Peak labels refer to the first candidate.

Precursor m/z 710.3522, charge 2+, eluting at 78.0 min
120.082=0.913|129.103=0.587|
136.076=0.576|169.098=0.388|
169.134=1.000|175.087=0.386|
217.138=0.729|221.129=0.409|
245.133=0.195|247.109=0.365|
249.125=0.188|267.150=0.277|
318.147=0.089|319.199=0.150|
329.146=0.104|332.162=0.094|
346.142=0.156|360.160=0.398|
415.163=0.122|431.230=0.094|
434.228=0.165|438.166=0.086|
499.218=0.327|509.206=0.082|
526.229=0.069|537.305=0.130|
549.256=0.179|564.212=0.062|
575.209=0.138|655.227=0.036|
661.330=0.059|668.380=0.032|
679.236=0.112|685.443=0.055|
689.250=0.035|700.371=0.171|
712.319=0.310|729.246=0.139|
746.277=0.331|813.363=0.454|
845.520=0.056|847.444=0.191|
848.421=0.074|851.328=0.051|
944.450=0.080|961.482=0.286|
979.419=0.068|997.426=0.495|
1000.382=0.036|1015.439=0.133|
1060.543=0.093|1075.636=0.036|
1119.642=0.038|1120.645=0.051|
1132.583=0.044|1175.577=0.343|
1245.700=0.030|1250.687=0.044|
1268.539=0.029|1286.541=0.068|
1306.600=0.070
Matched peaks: 537.305 (y4), 700.371 (y5 +Y), 847.444 (y6 +F), 961.482 (y7 +N), 1060.543 (y8 +V), 1175.577 (y9 +D), 1306.600 (y10 +M), 245.133 (b2 +LM), 360.160 (b3 +D), 129.103 (y1-H2O), 944.450 (y7-NH3), 217.138 (a2), 332.162 (a3), 329.146 (DVN internal), 346.142 (MDV internal), 120.082 (F immonium), 136.076 (Y immonium)
Sequence: LMDVNFYNYIK
Probability: 99%
Not ruled out: none
Bond coverage: 7 of 10; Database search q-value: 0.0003; Protein match: Glutamate dehydrogenase, putative (PF3D7_0802000, Q8IAM0); Protein positions: 198-208; Precursor neutral mass: 1418.690 Da

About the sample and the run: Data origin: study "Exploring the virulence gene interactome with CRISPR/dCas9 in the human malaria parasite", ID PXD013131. Origin (species): Plasmodium falciparum 3D7. Recorded for this sample: strain: 3D7. Digested with trypsin. Spectra were acquired by HCD fragmentation; the instrument was Q Exactive HF-X.